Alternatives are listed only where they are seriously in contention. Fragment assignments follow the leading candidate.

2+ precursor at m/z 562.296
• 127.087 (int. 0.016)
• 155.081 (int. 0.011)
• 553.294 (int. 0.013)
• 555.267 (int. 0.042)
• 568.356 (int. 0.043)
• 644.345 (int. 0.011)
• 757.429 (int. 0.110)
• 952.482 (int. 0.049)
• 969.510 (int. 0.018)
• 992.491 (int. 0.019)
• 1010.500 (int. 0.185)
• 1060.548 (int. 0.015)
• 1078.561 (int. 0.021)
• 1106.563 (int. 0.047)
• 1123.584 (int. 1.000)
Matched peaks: a2 (127.087), b2 (155.081), prec-18^2+ (553.294), y6 (757.429), y8-17 (952.482), y8 (969.510), b9 (992.491), prec (1123.584)
Leading candidate: GPPDSPRREL, strong, 90%
Modified residues: none
Formula: C47H78N16O16
Calculated mass: 1122.5782 Da
Matched intensity: 77%
Protein: Prolyl 3-hydroxylase 2 (P3H2, Q8IVL5)
Measured neutral mass: 1122.577 Da

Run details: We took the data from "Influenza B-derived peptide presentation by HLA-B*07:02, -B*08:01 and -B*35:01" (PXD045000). Sampled organism(s): Homo sapiens. Experimental condition: strain: C1R.B*07:02; material: B-lymphoblastoid cells; genotype: transfected with HLA-B*07:02; treatment: uninfected; extract: HLA class I peptides immunopurified with W6/32 antibody; fraction: pool 8. Sample preparation did not include digestion with a protease. Instrument of acquisition: Q Exactive.